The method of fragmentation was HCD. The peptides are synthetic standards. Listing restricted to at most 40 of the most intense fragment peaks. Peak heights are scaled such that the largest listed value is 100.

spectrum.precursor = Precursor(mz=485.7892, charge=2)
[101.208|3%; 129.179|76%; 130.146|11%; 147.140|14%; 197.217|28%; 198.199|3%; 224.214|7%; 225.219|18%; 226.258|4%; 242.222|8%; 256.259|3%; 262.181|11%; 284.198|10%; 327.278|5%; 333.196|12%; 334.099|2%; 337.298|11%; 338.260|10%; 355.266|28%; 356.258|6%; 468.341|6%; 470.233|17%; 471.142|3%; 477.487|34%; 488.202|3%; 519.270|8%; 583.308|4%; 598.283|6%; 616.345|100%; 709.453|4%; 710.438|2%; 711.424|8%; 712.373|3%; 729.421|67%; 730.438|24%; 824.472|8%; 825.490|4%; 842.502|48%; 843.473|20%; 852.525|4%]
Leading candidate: KLLPWADK
Match confidence: 0.85
PTMs: none | Molecular formula: C47H75N11O11 | Monoisotopic mass: 969.5648 Da | Precursor error: -0.9 ppm | Intensity explained: 7% | Cleavages seen: 3 of 7 | Precursor neutral mass: 969.564 Da | Order not shown by the fragments: K1-L3, P4-A6
Identified fragments:
  327.278 a3
  355.266 b3
  709.453 b6
  712.373 y6-NH3
  824.472 b7